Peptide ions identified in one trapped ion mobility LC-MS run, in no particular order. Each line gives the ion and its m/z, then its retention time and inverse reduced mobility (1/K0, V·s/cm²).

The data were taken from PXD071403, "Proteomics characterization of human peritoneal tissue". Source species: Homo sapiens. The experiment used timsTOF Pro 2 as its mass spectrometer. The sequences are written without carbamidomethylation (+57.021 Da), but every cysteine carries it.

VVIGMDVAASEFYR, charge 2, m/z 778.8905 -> 1/K0 1.013, RT 30.4 min
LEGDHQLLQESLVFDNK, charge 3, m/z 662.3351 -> 1/K0 0.847, RT 26.6 min
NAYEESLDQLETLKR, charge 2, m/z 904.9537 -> 1/K0 1.098, RT 25.7 min
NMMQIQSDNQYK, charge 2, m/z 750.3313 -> 1/K0 0.995, RT 15.5 min
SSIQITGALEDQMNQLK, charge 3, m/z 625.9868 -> 1/K0 0.857, RT 30.5 min
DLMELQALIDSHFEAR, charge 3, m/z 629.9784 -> 1/K0 0.871, RT 37.6 min
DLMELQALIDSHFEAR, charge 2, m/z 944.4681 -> 1/K0 1.177, RT 37.6 min
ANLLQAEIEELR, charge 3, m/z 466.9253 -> 1/K0 0.757, RT 32.8 min
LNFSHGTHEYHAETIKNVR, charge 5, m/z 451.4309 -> 1/K0 0.759, RT 10.1 min
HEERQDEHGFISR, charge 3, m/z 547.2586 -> 1/K0 0.798, RT 6.0 min
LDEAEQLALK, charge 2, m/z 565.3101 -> 1/K0 0.887, RT 16.7 min
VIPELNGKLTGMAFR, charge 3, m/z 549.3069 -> 1/K0 0.805, RT 26.8 min
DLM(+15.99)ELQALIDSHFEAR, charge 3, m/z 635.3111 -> 1/K0 0.890, RT 36.2 min
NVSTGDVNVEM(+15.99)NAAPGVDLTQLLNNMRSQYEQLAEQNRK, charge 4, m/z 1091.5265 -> 1/K0 1.183, RT 38.8 min
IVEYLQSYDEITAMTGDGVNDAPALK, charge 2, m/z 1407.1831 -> 1/K0 1.356, RT 34.1 min
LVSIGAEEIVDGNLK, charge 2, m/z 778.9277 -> 1/K0 1.028, RT 27.5 min
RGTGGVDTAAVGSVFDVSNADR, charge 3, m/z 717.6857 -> 1/K0 0.996, RT 23.3 min
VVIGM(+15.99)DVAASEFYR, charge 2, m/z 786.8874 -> 1/K0 1.003, RT 24.8 min
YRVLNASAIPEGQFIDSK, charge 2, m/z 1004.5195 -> 1/K0 1.172, RT 29.2 min